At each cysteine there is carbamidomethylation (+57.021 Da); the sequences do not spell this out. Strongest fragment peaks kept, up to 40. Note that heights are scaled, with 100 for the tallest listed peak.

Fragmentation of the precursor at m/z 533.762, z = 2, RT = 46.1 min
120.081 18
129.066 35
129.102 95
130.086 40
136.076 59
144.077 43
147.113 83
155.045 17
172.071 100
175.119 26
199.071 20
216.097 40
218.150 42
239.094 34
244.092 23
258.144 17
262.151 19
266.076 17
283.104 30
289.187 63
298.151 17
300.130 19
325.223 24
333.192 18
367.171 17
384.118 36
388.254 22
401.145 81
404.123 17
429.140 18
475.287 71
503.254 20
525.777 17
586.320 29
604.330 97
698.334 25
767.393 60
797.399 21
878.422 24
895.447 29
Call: [+43.0058]-QQYESVAAK - strong
Modifications: carbamylation on the N-terminus; Monoisotopic mass: 1065.5091 Da; Matched intensity: 62%; Cleavages seen: 8 of 8; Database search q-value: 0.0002; Protein's organism: Homo sapiens; Residues whose order the peaks leave open: none
Identified fragments:
120.081 18 ?
129.066 35 ?
129.102 95 y1-H2O
130.086 40 y1-NH3
136.076 59 imm(Y)
144.077 43 a1
147.113 83 y1
155.045 17 ?
172.071 100 b1
175.119 26 ?
199.071 20 ?
216.097 40 ?
218.150 42 y2
239.094 34 ?
244.092 23 ?
258.144 17 internal SVA
262.151 19 ?
266.076 17 ?
283.104 30 b2-NH3
289.187 63 y3
298.151 17 ?
300.130 19 b2
325.223 24 ?
333.192 18 ?
367.171 17 ?
384.118 36 ?
388.254 22 y4
401.145 81 ?
404.123 17 ?
429.140 18 ?
475.287 71 y5
503.254 20 ?
525.777 17 ?
586.320 29 y6-H2O
604.330 97 y6
698.334 25 ?
767.393 60 y7
797.399 21 ?
878.422 24 y8-NH3
895.447 29 y8

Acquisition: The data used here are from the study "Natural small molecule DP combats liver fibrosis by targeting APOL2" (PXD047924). Derived from Homo sapiens. Sample conditions: strain: LX-2; material: hepatic stellate cells (live-cell labeling); comparison: 10 µM DP-PT probe versus no-probe control. Proteolytic enzyme: trypsin. The instrument was Q Exactive, and the fragmentation method was HCD.